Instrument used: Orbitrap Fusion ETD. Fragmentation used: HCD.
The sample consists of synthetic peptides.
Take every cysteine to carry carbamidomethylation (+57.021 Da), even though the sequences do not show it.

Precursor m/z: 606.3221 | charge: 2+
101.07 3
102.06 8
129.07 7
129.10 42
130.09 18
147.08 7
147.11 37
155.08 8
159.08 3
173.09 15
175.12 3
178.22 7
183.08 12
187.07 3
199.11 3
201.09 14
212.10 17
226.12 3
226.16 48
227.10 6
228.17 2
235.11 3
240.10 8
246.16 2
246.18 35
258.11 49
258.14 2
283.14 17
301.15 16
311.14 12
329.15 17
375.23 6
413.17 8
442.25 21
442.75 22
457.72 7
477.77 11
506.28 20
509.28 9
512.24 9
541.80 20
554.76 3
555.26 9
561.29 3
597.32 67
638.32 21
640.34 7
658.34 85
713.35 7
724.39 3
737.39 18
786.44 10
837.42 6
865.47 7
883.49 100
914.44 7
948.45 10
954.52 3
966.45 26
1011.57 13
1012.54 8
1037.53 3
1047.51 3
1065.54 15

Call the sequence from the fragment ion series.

Neutral mass 1210.630 Da (precursor m/z 606.3221, 2+).

y series from the C-terminal end, starting value H2O + H+ (19.018):
y1 147.11: +128.09 = K
y2 246.18: +99.07 = V
y3 375.23: +129.05 = E
y ion 561.29: +186.06 = tentatively W, or A + D, or E + G, order unknown
y ion 658.34: +97.05 = P
y ion 786.44: +128.10 = K
y ion 883.49: +97.05 = P
Remainder from the last y ion to MH+: 328.15 = a gap that this step does not resolve

With a proton (1.007) as the starting point, the b ladder from the N-terminus reads:
b ion 129.07: +128.06 = tentatively Q, or A + G, order unknown
b ion 258.11: +129.04 = E
b ion 329.15: +71.04 = A
b ion 837.42: +508.27 = a gap that this step does not resolve
b ion 966.45: +129.03 = E
b ion 1065.54: +99.09 = V
Delta (MH+ - H2O - last b): 128.09 = K

Partial sequence: (128.06 Da)EAPKP(186.06 Da)EVK.

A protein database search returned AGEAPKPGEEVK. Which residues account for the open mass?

128.06 Da is AG, whose residues add up to 128.059.
186.06 Da is GE, whose residues add up to 186.064.
The whole peptide comes to 1210.619 Da, against 1210.630 measured.

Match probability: 0.99
Fragment annotation: 101.07 is a2; 102.06 is imm E; 129.07 is b2; 129.10 is y1-H2O; 130.09 is y1-NH3; 147.11 is y1; 155.08 is int. PG; 159.08 is int. GE-CO; 173.09 is int. EA-CO; 183.08 is int. EA-H2O; 187.07 is int. GE; 201.09 is int. EA; 226.16 is int. PK; 228.17 is y2-H2O; 240.10 is b3-H2O; 246.18 is y2; 258.11 is b3; 301.15 is a4; 311.14 is b4-H2O; 329.15 is b4; 375.23 is y3; 413.17 is int. PGEE; 442.25 is y8^2; 442.75 is y8^2+i; 477.77 is y9^2; 509.28 is int. PKPGE; 512.24 is int. PGEEV; 561.29 is y5; 597.32 is parent-H2O^2; 638.32 is int. PKPGEE; 640.34 is y6-H2O; 658.34 is y6; 786.44 is y7; 837.42 is b9; 865.47 is y8-H2O; 883.49 is y8; 948.45 is b10-H2O; 966.45 is b10; 1037.53 is a11; 1047.51 is b11-H2O; 1065.54 is b11